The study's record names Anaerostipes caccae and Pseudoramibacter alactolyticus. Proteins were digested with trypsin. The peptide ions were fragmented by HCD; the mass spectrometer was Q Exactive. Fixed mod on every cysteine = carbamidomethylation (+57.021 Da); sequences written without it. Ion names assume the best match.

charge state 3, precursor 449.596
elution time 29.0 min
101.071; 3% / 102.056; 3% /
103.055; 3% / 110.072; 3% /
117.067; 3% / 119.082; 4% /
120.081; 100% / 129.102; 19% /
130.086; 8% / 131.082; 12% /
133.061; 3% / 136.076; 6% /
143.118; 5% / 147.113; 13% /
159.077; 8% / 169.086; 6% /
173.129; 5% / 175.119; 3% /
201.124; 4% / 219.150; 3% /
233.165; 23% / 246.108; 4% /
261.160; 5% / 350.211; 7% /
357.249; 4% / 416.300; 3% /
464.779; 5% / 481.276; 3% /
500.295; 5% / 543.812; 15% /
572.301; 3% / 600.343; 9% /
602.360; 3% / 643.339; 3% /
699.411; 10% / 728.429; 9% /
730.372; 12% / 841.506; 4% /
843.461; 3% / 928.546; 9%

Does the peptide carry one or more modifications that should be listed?
No modifications to list.

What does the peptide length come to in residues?
Length: 12 residues.

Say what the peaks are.
102.06 imm. E
120.08 imm. F
129.10 y1-H2O
130.09 y1-NH3
131.08 internal SA-CO
147.11 y1
159.08 internal SA
173.13 internal LS-CO
201.12 internal LS
233.17 a2
246.11 internal SAS
261.16 b2
357.25 y3
464.78 y8 2+
500.30 y9 2+
543.81 y10 2+
728.43 y6
841.51 y7
928.55 y8

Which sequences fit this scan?
1. FLSASLKENPLK, probability 99%